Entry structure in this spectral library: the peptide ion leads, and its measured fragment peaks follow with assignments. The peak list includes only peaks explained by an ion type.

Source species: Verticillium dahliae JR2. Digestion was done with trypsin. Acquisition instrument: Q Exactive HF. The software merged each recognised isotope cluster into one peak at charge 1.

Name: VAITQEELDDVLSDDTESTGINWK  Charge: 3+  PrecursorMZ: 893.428
201.124	12	internal LS
230.113	9	internal TQ
285.156	8	internal GIN
318.095	9	internal SDD
333.193	35	y2
344.148	9	internal LDD
385.240	8	b4
430.209	9	y3-NH3
447.235	87	y3
513.304	11	b5
617.338	57	y5
718.388	35	y6
771.384	39	b7
805.421	94	y7
934.463	28	y8
999.503	10	b9
1035.505	26	y9
1114.536	63	b10
1150.525	45	y10
1195.594	10	b11-H2O
1213.589	15	b11
1265.562	18	y11
1334.578	10	y12-H2O
1335.569	13	y12-NH3
1352.600	100	y12
Confidence in the match: near certain, 99%

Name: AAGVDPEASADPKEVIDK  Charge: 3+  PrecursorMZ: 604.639
129.103	70	y1-H2O
130.087	8	y1-NH3
143.082	36	b2
147.113	18	y1
157.097	13	internal GV
185.092	11	internal DP-CO
199.108	21	internal PE-CO
200.103	41	b3
213.087	15	internal DP
215.103	4	internal VD
226.154	8	internal PK
227.103	32	internal PE
228.134	8	internal AGV
244.130	5	y2-H2O
262.140	29	y2
271.176	35	a4
272.125	15	internal GVD
298.140	19	internal PEA
299.173	4	b4
324.120	4	internal DPE-H2O
342.130	33	internal DPE
343.162	8	internal AGVD
355.198	3	internal PKE
375.224	9	y3
385.170	5	internal PEAS
413.167	9	internal DPEA
414.745	12	y7++
454.267	4	internal PKEV
474.291	11	y4
567.348	11	internal PKEVI
571.237	34	internal PEASAD
586.810	4	y11++
682.381	15	internal PKEVID
757.378	13	y14++
798.390	4	y15-NH3++
828.484	100	y7
943.509	4	y8
1014.543	13	y9
1101.583	36	y10
1172.612	31	y11
1301.646	13	y12
1398.711	59	y13
Confidence in the match: near certain, 99%

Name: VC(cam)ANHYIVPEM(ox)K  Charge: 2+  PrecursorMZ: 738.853
110.072	9	H immonium
129.103	75	y1-H2O
147.113	9	y1
199.107	9	internal PE-CO
227.102	7	internal PE
230.151	52	y2-CH4SO
232.113	6	a2
260.105	13	b2
294.148	47	y2
374.138	11	internal PEM(ox)
456.245	74	y4-CH4SO
486.211	6	internal ANHY
502.231	8	y4-H2O
513.277	7	internal HYIV
520.244	100	y4
554.250	14	a5
582.245	29	b5
619.305	8	y5
668.393	11	y6-CH4SO
715.379	52	y6-NH3
717.311	11	a6
745.311	64	b6
830.396	6	a7
841.360	7	b7-NH3
858.397	75	b7
957.460	88	b8
1183.546	10	b10
Confidence in the match: near certain, 99%